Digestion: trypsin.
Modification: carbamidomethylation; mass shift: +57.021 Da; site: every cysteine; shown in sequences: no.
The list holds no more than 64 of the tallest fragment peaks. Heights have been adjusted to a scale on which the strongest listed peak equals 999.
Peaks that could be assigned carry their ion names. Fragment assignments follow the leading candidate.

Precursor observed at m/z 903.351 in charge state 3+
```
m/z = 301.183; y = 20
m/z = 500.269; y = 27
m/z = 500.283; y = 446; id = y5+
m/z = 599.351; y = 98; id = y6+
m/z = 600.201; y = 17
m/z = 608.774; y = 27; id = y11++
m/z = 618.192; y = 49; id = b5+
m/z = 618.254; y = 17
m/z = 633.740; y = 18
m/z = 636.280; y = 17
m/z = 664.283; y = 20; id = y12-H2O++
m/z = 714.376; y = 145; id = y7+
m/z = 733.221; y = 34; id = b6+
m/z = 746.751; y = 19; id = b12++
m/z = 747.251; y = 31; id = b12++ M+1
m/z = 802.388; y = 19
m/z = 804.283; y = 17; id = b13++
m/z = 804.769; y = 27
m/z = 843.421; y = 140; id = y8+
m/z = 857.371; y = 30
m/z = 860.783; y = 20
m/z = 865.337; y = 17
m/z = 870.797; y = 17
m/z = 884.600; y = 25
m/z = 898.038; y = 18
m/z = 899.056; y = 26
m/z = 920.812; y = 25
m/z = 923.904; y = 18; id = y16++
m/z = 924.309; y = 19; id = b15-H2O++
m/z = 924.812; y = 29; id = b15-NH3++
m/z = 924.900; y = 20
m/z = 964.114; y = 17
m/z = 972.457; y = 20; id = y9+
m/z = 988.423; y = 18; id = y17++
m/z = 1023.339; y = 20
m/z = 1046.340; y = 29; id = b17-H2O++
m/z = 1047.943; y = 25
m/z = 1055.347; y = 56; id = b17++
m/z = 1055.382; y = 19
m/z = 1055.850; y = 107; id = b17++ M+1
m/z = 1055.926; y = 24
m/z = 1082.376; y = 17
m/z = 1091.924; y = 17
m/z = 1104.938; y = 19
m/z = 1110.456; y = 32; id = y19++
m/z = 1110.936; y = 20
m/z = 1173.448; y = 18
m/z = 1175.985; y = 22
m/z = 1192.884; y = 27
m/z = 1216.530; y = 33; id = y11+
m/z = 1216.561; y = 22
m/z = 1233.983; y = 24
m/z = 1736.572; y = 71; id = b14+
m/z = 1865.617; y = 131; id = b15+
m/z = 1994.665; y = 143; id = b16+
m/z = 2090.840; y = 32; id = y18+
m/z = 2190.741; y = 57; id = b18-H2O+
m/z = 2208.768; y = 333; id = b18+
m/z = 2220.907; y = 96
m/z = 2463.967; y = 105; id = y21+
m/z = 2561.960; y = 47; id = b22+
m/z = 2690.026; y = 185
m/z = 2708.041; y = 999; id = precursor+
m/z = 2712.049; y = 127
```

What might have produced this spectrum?
DEDEEDEEDKEEDEEEDVPGQAK
P(correct): 99%

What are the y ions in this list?
y5, y6, y7, y8, y9, y11, y16, y17, y18, y19 and y21.

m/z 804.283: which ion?
m/z: 804.283 | Ion: b13++ | Description: the first 13 residues (DEDEEDEEDKEED), charge 2+